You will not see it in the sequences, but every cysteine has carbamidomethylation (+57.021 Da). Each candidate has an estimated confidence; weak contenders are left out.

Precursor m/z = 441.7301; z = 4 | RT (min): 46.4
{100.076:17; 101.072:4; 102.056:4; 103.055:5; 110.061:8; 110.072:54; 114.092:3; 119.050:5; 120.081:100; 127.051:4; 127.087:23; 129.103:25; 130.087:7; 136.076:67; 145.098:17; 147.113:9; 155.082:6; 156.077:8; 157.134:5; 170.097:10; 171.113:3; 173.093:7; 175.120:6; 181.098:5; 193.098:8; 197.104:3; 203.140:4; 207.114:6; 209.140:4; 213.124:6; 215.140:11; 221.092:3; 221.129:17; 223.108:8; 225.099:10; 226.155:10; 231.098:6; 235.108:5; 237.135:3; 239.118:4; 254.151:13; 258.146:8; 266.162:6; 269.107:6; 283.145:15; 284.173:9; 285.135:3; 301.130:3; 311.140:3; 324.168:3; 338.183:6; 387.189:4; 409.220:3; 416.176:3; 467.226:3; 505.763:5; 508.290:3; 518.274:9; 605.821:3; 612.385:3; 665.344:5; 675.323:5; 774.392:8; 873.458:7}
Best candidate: ATFYALSHVVNNYHK
Probability correct: 0.99
Molecular formula: C82H118N22O22; Precursor error: +6.9 ppm; Cleavages seen: 8 of 14; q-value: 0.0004; Protein: Apolipoprotein B (APOB, A0A3Q2HRX3); Location: 435-449; Protein's organism: Equus caballus; Neutral mass: 1762.891 Da
Marked peaks:
- imm. H, 110.072
- imm. F, 120.081
- y1-H2O, 129.103
- y1-NH3, 130.087
- imm. Y, 136.076
- a2, 145.098
- y1, 147.113
- b2-H2O, 155.082
- b2, 173.093
- internal-SH-CO, 197.104
- internal-YA-CO, 207.114
- internal-HV-CO, 209.140
- internal-SH, 225.099
- internal-YA, 235.108
- internal-HV, 237.135
- y2-H2O, 266.162
- internal-FY-CO, 283.145
- y2, 284.173
- internal-YH, 301.130
- internal-FY, 311.140
- internal-SHV, 324.168
- internal-LSH, 338.183
- internal-ALSH, 409.220
- y8++, 505.763
- y10++, 605.821
- y5, 675.323
- y6, 774.392
- y7, 873.458

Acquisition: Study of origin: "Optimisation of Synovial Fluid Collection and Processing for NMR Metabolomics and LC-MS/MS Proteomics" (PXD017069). Sample species: Equus caballus. Sample conditions: material: synovial fluid; digestion: Lys-C then trypsin. The protease used was trypsin. Measured on Q Exactive.